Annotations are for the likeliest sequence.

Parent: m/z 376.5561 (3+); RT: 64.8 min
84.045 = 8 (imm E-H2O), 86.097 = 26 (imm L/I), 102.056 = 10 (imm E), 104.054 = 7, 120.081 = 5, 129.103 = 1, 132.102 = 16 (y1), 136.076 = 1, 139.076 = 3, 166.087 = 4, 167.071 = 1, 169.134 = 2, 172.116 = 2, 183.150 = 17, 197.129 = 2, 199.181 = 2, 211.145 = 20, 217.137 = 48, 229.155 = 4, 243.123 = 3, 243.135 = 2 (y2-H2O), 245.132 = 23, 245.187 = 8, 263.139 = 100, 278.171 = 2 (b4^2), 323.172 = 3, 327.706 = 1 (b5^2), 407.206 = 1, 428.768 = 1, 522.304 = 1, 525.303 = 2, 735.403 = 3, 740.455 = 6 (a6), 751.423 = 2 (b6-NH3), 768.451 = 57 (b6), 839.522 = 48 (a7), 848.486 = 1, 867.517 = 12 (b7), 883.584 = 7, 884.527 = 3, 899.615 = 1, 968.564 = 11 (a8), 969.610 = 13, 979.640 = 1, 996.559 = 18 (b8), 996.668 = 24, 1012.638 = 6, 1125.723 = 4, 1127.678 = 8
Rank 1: RRIEVNVEL (99%)
Calculated mass: 1126.6459 Da
Error: +0.5 ppm
Explained intensity: 40%
Bonds covered: 5 of 8
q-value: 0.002
Neutral mass: 1126.646 Da

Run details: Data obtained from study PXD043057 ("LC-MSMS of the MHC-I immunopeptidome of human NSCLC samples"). The sample originates from Homo sapiens. Protease treatment was omitted before the peptides were measured. Tandem mass spectra were obtained on orbitrap.